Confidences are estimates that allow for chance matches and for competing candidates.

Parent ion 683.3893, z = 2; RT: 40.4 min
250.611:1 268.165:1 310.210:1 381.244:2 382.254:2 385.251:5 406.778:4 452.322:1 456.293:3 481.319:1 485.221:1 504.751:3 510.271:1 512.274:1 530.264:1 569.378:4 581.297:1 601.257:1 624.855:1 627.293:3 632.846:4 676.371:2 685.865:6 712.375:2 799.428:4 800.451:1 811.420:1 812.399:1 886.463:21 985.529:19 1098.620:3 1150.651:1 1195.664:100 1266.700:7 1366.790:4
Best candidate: VAPIVSDDLAPLR (confidence 0.99)
Chemical formula: C61H104N16O19
Backbone bonds with an ion: 9 of 12
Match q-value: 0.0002
From protein: Shikimate kinase (aroK, B8H331)
Protein positions: 18-30
Protein's organism: Caulobacter vibrioides
Observed mass: 1364.764 Da
Specificity: one end was not made by the enzyme
Fragment assignments:
385.251: y3 +PLR
456.293: y4 +A
569.378: y5 +L
799.428: y7 +DD
886.463: y8 +S
985.529: y9 +V
1098.620: y10 +I
1195.664: y11 +P
1266.700: y12 +A
268.165: b3 +VAP
381.244: b4 +I
624.855: y12-H2O 2+
310.210: int. PIV
512.274: int. PIVSD
627.293: int. PIVSDD

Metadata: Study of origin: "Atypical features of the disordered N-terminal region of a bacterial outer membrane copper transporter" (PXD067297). The material is from Caulobacter vibrioides NA1000. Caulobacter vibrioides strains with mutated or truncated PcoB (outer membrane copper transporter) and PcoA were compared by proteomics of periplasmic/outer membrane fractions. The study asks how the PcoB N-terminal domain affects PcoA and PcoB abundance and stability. Sample details: strain: NA1000; medium: PYE. The proteins had been digested by trypsin. Instrument of acquisition: timsTOF Pro.